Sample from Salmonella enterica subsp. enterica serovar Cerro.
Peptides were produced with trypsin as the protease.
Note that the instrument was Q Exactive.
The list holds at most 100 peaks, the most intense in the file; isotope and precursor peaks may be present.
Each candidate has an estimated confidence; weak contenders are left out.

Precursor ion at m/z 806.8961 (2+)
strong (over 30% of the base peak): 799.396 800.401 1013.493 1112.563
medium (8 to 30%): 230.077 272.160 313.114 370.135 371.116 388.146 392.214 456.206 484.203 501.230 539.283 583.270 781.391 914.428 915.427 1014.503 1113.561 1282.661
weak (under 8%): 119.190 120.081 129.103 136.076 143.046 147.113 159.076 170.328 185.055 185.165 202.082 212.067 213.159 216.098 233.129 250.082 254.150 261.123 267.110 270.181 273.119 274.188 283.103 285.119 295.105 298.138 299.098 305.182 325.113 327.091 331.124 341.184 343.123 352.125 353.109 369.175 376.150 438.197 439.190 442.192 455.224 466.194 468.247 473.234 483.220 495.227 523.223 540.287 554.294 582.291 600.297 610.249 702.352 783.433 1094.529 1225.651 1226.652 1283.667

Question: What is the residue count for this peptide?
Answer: The peptide is 15 residues long.

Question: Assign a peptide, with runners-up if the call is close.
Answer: DNTGLVVDPYFSGTK 0.99

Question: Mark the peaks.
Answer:
799.396 → y7
1013.493 → y9
1112.563 → y10
800.401 → y7+i
370.135 → b4-18
914.428 → y8
230.077 → b2
392.214 → y4
539.283 → y5
1014.503 → y9+i
388.146 → b4
1113.561 → y10+i
501.230 → b5
484.203 → b5-17
371.116 → b4-17
915.427 → y8+i
272.160 → TGL internal
583.270 → b6-17
781.391 → y7-18
1282.661 → y12
313.114 → b3-18
261.123 → PY internal
483.220 → b5-18
331.124 → b3
582.291 → b6-18
1283.667 → y12+i
305.182 → y3
473.234 → a5
600.297 → b6
212.067 → b2-18
376.150 → DPY internal
233.129 → PY-28 internal
216.098 → NT internal
254.150 → TGL-18 internal
136.076 → immonium Y
1226.652 → y11+i
1225.651 → y11
702.352 → y6
273.119 → NTG internal
202.082 → a2
185.165 → LV-28 internal
213.159 → LV internal
159.076 → TG internal
540.287 → y5+i
495.227 → PYFS internal
129.103 → y1-18
270.181 → GLV internal
147.113 → y1
120.081 → immonium F

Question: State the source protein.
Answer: Glycerol kinase (glpK, Q8ZKP3, Salmonella typhimurium), residues 127 to 141 (shared; other genes: 2).